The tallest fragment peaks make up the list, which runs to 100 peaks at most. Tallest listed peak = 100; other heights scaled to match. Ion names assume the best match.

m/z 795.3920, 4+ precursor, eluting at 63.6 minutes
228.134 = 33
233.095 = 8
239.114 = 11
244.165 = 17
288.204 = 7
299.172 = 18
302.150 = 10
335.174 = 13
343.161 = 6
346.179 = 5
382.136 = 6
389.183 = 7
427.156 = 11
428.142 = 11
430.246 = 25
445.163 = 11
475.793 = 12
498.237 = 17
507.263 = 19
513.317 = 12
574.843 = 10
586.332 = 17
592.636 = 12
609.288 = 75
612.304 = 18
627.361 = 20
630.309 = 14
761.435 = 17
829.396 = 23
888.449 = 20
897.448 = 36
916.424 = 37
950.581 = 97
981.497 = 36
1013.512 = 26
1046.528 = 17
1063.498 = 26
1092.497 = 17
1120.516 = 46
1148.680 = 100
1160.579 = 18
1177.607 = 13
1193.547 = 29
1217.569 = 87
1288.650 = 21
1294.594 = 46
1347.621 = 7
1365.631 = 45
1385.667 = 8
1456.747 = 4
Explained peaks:
y3 +GMK 335.17
y4 +Y 498.24
y7 +SML 829.40
y8 +S 916.42
y9 +F 1063.50
y10 +G 1120.52
y11 +P 1217.57
y11²⁺ 609.29
y13 +PA 1385.67
b6 761.44
b8 +HD 1013.51
b8²⁺ 507.26
b9 +F 1160.58
b15²⁺ 897.45
b17²⁺ +PA 981.50
b15-H2O²⁺ 888.45
internal PGF 302.15
internal PGFS 389.18
Suggested sequence: LRTIYNHDFKPSYGTPAPGFSSMLYGMK (prob. 90%)
Modifications: none | Elemental formula: C146H216N36O40S2 | Precursor mass error: -0.8 ppm | Explained intensity: 43% | Protein match: Putative helicase MOV-10 (Mov10, P23249) | Residues: 35-62 | Neutral mass: 3177.539 Da | Residues the ladder does not order: L1-N6, H7-D8, K10-T15, P16-A17, S22-L24, G26-K28

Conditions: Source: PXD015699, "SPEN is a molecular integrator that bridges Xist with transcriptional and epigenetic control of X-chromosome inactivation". Material from Mus musculus was analysed. Conditions of this sample: material: nuclear extract; extract: GFP-trap immunoprecipitate. Proteins were cut into peptides with trypsin. Instrument and fragmentation method: Q Exactive HF-X, HCD.